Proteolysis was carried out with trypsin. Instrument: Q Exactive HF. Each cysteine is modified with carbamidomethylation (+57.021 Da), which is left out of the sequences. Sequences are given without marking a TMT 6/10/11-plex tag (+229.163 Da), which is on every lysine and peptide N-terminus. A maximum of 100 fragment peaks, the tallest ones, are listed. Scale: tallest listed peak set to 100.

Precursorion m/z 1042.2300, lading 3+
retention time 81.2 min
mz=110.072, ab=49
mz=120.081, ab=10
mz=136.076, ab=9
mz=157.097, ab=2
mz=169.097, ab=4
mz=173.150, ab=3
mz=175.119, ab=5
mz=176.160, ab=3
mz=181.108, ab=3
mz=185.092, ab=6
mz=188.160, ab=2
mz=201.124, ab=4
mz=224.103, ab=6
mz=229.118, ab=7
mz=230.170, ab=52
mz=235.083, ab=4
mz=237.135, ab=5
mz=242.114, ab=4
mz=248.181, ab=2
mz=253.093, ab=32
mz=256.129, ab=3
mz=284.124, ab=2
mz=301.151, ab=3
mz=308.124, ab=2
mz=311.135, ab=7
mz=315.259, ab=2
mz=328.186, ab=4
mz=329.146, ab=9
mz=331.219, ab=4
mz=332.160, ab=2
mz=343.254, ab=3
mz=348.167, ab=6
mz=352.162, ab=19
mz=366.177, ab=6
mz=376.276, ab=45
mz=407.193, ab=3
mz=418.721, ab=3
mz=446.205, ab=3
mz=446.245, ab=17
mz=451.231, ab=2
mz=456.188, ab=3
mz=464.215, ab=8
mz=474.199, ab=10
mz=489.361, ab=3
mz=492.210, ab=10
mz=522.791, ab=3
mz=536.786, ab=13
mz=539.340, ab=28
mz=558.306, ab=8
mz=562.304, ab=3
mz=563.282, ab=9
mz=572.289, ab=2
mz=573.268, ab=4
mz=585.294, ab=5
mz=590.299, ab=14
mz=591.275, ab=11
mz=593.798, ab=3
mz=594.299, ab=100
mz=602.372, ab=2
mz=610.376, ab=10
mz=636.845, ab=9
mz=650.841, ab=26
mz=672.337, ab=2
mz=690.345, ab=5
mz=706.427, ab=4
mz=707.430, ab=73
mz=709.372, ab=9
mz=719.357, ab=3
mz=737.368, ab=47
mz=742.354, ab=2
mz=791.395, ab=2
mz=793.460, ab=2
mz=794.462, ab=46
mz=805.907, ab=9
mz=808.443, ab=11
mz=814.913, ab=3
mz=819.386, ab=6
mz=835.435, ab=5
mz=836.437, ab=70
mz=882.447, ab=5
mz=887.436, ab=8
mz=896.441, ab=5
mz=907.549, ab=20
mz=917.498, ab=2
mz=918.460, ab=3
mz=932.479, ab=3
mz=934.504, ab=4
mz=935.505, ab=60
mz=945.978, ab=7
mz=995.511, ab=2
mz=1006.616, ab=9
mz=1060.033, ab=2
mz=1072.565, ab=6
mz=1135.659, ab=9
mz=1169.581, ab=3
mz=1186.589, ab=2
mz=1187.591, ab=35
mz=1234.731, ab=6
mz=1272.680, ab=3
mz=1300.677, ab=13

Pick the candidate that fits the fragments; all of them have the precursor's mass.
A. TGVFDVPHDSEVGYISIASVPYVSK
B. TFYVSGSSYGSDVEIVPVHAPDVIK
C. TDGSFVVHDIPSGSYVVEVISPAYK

Result: C, TDGSFVVHDIPSGSYVVEVISPAYK. Matches among the b and y ions: 2 for A, 3 for B and 26 for C.

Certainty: 99%
Peak labels: immonium H = 110.072, immonium F = 120.081, immonium Y = 136.076, internal PS-CO = 157.097, internal PA = 169.097, internal PS = 185.092, internal IS = 201.124, internal PSG-H2O = 224.103, internal DI = 229.118, whole tag = 230.170, internal VH = 237.135, internal PSG = 242.114, internal HD = 253.093, internal SPA = 256.129, internal GSY = 308.124, internal VVE = 328.186, internal PSGS = 329.146, b1 = 331.219, internal PAY = 332.160, internal VHD = 352.162, internal HDI = 366.177, y1 = 376.276, internal GSYV = 407.193, b2 = 446.245, internal VVHD = 451.231, internal PSGSY = 492.210, b8^2 = 536.786, y2 = 539.340, a4 = 562.304, b4-H2O = 572.289, b9-H2O^2 = 585.294, b4 = 590.299, internal PSGSYV = 591.275, b9^2 = 594.299, y3 = 610.376, b10^2 = 650.841, y4 = 707.430, a5 = 709.372, b5-H2O = 719.357, b5 = 737.368, y5 = 794.462, b14-H2O^2 = 805.907, a6 = 808.443, b14^2 = 814.913, b6 = 836.437, b15-H2O^2 = 887.436, b15^2 = 896.441, y6 = 907.549, b7-H2O = 917.498, b7 = 935.505, b16^2 = 945.978, b17^2 = 995.511, y7 = 1006.616, b18^2 = 1060.033, b8 = 1072.565, y8 = 1135.659, b9-H2O = 1169.581, b9 = 1187.591, y9 = 1234.731, a10 = 1272.680, b10 = 1300.677